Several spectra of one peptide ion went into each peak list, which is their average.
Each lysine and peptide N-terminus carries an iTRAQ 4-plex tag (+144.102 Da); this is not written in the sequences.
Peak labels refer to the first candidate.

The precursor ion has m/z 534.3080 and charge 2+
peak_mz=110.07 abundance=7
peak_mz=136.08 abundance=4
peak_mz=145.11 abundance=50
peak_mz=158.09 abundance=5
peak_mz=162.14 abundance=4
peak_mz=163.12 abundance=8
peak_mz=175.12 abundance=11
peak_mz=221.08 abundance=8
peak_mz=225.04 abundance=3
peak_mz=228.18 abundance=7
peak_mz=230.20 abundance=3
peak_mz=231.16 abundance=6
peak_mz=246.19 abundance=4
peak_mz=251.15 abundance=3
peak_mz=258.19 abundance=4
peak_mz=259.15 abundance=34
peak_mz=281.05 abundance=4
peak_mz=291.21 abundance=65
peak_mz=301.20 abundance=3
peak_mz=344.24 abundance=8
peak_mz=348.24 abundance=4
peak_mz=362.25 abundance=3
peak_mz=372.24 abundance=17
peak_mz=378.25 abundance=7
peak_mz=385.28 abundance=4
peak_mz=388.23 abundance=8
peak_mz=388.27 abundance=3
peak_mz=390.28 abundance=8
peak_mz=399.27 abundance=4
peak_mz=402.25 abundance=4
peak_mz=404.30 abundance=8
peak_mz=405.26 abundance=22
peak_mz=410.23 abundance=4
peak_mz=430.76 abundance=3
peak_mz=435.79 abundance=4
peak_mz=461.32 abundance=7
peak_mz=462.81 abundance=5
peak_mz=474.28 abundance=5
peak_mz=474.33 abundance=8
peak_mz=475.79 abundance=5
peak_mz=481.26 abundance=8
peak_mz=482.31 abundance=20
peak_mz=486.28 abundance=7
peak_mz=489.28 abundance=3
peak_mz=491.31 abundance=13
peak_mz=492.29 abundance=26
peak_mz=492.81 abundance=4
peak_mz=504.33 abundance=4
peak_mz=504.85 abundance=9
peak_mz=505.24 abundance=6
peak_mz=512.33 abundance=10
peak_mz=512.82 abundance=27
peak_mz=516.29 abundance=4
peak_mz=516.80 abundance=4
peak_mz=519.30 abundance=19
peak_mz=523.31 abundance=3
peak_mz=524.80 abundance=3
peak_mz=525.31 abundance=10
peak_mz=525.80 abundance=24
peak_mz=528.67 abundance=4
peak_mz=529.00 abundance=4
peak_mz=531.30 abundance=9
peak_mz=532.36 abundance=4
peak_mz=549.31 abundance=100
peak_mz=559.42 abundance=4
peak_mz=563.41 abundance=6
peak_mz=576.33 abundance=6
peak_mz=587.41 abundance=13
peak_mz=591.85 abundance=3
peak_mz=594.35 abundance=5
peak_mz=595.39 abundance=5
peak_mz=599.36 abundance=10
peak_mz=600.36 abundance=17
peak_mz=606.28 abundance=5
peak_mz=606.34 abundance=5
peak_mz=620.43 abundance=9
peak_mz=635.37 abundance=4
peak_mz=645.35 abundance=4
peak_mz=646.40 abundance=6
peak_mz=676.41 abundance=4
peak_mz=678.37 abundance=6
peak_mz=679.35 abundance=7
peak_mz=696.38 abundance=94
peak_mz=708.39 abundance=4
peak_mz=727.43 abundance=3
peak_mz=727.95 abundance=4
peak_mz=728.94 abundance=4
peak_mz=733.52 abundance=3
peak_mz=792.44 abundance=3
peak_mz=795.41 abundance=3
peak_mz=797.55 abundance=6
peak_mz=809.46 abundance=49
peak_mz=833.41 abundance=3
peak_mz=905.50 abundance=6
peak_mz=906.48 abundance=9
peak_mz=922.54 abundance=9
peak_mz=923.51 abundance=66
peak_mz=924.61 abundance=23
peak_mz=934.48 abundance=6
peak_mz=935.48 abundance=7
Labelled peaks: 145.11 (tag ion); 231.16 (a1); 259.15 (b1); 291.21 (y1); 344.24 (a2); 372.24 (b2); 388.23 (y2-NH3); 405.26 (y2); 474.28 (y3-H2O); 491.31 (a3); 492.29 (y3); 519.30 (b3); 525.31 (precursor-H2O++); 525.80 (precursor-NH3++); 531.30 (y4-H2O); 549.31 (y4); 576.33 (b4); 645.35 (b5-H2O); 678.37 (y5-H2O); 679.35 (y5-NH3); 696.38 (y5); 792.44 (y6-NH3); 809.46 (y6)
Proposed peptides:
#1 NIFGSNK	99%
Mods: only the fixed ones; Elemental formula: C42[13C]6H78N12[15N]2O13; Calculated monoisotopic mass: 1066.6015 Da; Matched intensity: 52%; Bonds covered: 6 of 6; Residues the ladder does not order: none

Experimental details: This one is from Plasmodium falciparum. These are HCD spectra.